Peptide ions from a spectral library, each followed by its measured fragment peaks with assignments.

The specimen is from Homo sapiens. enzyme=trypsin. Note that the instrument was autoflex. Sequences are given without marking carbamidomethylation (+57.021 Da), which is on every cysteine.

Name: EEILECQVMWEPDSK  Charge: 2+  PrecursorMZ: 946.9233
249.124	13	?
258.138	8	?
259.090	18	b2
344.183	9	a3
355.169	12	?
369.281	8	?
371.187	14	?
372.172	50	b3
397.287	8	?
409.173	8	?
432.253	9	?
446.224	52	y4
484.276	15	?
485.252	8	b4
513.277	10	?
519.199	8	internal CQVM
557.255	9	y5-H2O
558.175	10	?
561.306	9	?
565.326	9	?
570.313	16	?
575.261	37	y5
583.337	11	?
584.350	10	?
586.327	100	?
597.238	8	?
597.284	17	?
614.298	31	b5
623.274	9	?
623.306	11	?
632.223	10	?
647.327	9	?
648.286	9	?
698.369	9	?
704.331	15	?
714.383	64	?
743.365	9	?
747.345	8	?
752.326	10	y12-H2O++
756.317	14	b6-H2O
760.866	10	?
761.340	66	y6
761.388	12	?
762.333	11	?
762.353	8	?
768.374	8	?
774.316	12	?
774.333	14	b6
789.357	8	?
797.403	15	?
802.385	8	?
806.421	8	?
809.416	8	?
813.461	16	?
814.397	11	?
818.296	10	?
818.376	14	?
827.937	9	?
830.408	10	?
831.886	10	?
834.892	11	?
836.326	16	?
847.383	9	?
862.361	8	?
884.958	8	?
890.858	8	?
892.381	79	y7
892.940	10	?
893.396	13	?
895.894	10	?
900.348	10	?
900.423	12	?
903.921	10	?
915.932	9	?
918.866	9	?
919.919	9	?
932.888	15	?
939.400	10	?
939.942	8	?
942.889	10	?
948.926	41	?
949.005	45	?
949.028	15	?
958.455	15	?
983.445	21	b8-H2O
991.461	15	y8
992.095	9	?
1001.435	9	b8
1002.456	25	?
1049.138	13	?
1083.557	10	?
1111.631	9	?
1119.532	11	y9
1172.439	8	?
1182.617	8	?
1183.645	9	?
1199.474	8	?
1279.548	18	y10
1374.513	9	?
1430.617	11	b11-NH3
Chance of being right: 99%

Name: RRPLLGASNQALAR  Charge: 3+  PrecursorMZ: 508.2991
246.107	13	?
246.150	26	?
249.095	13	?
284.667	19	?
296.178	12	b2-NH3
304.716	13	?
318.721	19	b5++
333.228	21	?
337.229	14	?
339.202	12	?
342.216	12	?
350.201	13	?
359.235	17	y3
397.210	14	?
408.743	23	?
412.762	19	?
417.758	12	?
426.760	16	?
430.274	76	y4
441.582	15	?
444.727	17	?
451.198	12	?
452.290	20	?
462.783	13	?
478.313	13	?
482.614	17	?
483.283	34	b9++
491.273	12	?
491.793	26	?
495.383	15	?
496.623	13	?
497.283	37	?
501.232	12	?
502.291	20	p-H2O+++
502.303	13	?
502.975	15	?
506.317	74	b4-NH3
523.343	14	b4
533.315	46	?
538.800	21	b10-NH3++
539.299	49	?
547.311	72	b10++
549.380	14	?
558.335	61	y5
559.977	20	?
560.245	22	?
560.324	22	?
568.314	22	?
568.836	40	?
579.287	20	?
582.830	100	b11++
583.339	50	?
588.302	15	?
591.407	17	?
594.415	13	?
616.361	29	?
619.397	26	b5-NH3
619.414	24	?
625.872	27	?
638.877	14	?
639.375	67	b12++
650.457	18	?
655.376	16	?
660.876	12	?
672.373	80	y6
674.886	63	b13++
676.421	71	b6-NH3
677.450	14	?
683.339	15	?
683.888	15	y13++
683.911	21	?
684.397	24	?
689.393	15	?
704.343	12	?
715.365	12	?
717.404	15	?
719.470	40	?
722.474	18	?
724.409	17	?
725.360	17	?
732.427	75	?
732.926	90	?
733.346	17	?
742.384	64	y7-NH3
747.463	59	b7-NH3
753.936	14	?
759.405	99	y7
817.491	16	?
830.442	34	y8
831.460	13	?
832.437	13	?
834.494	45	b8-NH3
870.439	24	y9-NH3
887.464	79	y9
887.494	15	?
919.470	42	?
948.520	18	b9-NH3
966.556	16	?
1000.535	27	?
1211.689	14	?
Chance of being right: 99%